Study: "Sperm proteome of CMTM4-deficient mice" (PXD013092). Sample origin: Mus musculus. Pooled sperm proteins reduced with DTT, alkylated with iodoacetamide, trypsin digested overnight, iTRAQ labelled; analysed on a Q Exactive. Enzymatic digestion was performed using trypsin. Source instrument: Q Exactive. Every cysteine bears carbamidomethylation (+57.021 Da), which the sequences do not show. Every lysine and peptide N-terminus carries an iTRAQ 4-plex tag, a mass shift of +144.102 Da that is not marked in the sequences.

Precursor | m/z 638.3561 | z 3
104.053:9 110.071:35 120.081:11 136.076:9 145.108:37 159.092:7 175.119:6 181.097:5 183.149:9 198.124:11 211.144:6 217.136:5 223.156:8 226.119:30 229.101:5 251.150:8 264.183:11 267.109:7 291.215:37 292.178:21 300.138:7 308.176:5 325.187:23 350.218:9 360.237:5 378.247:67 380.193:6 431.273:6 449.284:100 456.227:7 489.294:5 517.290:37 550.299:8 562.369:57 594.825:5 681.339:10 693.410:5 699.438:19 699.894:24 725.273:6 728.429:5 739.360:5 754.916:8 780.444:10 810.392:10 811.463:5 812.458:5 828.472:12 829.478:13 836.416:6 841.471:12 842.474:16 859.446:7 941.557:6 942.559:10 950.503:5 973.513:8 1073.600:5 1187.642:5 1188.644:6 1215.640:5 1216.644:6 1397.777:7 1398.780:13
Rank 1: FPQPLNMLEHLASK [0.99]
Theoretical neutral mass: 1912.0484 Da
Precursor mass error: -1.0 ppm
From protein: Neutral alpha-glucosidase AB (Ganab, Q8BHN3)
Protein positions: 446-459
Order not fixed by the main ion series: P2-Q3, P4-N6
Annotated peaks: [(291.215, "y1"), (378.247, "y2"), (449.284, "y3"), (562.369, "y4"), (350.218, "y5 2+"), (828.472, "y6"), (941.557, "y7"), (292.178, "b1"), (517.290, "b3"), (841.471, "b6"), (360.237, "y2-H2O"), (431.273, "y3-H2O"), (264.183, "a1"), (489.294, "a3"), (183.149, "int PL-CO"), (198.124, "int PQ-CO"), (211.144, "int PL"), (223.156, "int HL-CO"), (226.119, "int PQ"), (251.150, "int HL"), (267.109, "int EH"), (325.187, "int PLN"), (380.193, "int LEH"), (456.227, "int PLNM"), (550.299, "int PQPLN"), (681.339, "int PQPLNM"), (104.053, "imm(M)"), (110.071, "imm(H)"), (120.081, "imm(F)"), (145.108, "cleaved tag")]